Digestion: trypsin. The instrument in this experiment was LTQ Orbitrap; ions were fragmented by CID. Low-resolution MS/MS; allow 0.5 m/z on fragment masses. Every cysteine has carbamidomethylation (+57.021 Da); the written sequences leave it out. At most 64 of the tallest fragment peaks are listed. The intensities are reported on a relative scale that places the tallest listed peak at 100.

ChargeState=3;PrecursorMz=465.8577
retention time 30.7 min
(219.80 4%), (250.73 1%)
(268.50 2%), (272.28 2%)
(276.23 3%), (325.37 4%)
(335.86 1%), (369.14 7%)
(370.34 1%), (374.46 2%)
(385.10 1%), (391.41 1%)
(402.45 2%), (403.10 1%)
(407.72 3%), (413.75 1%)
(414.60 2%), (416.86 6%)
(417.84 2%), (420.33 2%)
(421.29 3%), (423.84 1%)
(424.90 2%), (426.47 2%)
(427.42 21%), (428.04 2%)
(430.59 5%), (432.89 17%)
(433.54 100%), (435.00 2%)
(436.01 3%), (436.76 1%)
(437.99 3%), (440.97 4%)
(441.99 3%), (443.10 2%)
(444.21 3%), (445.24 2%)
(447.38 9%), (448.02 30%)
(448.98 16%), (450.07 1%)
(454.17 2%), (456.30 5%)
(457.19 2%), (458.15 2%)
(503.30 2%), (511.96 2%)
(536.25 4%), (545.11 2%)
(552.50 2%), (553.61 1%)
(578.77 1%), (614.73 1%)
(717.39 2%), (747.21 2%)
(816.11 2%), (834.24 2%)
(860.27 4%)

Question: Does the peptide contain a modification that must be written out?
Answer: Yes. On the peptide: phosphorylation on S8.

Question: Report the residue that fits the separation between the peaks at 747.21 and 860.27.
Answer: Gap: 113.06 | Match: leucine or isoleucine (L/I) | Residue mass: 113.08

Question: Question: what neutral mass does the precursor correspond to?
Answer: The expression (m/z − 1.00728) × 3 evaluates to 1394.551 Da.

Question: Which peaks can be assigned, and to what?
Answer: 433.54 is precursor-H3PO4+++; 369.14 is y3; 325.37 is y5++; 860.27 is b7; 536.25 is y4; 219.80 is y4-H3PO4++; 276.23 is y5-H3PO4++; 747.21 is b6

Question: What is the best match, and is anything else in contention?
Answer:
1. YEHDSDLS(+79.97)PPR - 0.98

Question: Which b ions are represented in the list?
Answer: b6 and b7.

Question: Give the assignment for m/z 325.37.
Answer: Identity of m/z 325.37: y5++ - the last 5 residues (LSPPR), charge 2+.

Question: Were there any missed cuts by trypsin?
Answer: Missed cleavages: none.

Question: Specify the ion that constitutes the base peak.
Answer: The m/z 433.54 peak is precursor-H3PO4+++, meaning the whole peptide after loss of phosphoric acid.